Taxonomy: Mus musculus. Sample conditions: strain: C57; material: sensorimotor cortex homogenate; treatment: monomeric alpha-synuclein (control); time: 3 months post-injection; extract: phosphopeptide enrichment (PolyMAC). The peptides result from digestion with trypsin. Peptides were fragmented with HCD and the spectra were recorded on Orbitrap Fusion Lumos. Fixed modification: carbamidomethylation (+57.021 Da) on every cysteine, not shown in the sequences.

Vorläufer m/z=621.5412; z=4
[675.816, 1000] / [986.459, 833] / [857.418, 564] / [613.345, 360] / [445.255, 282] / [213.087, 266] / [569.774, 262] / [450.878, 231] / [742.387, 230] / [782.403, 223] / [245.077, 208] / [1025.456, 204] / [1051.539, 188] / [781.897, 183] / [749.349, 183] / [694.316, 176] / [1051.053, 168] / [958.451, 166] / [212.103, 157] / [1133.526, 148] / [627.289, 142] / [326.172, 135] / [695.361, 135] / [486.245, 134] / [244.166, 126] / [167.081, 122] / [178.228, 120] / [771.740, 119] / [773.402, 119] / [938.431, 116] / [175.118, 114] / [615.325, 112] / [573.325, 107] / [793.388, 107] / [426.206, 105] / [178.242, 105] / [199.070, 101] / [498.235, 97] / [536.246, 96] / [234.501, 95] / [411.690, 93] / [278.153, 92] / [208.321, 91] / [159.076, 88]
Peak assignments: 486.245: y4+ | 938.431: y8+ | 1025.456: y9+ | 569.774: y10++ | 627.289: y11++ | 675.816: y12++ | 450.878: y12+++ | 749.349: y13++ | 445.255: b3+ | 613.345: b5+ | 742.387: b6+ | 857.418: b7+ | 986.459: b8+ | 1133.526: b9+ | 213.087: int PD | 245.077: int ED | 326.172: int PDL
Best match: [Formyl]-LRFPAEDEFPDLSSHNNHMAK - likely, 80%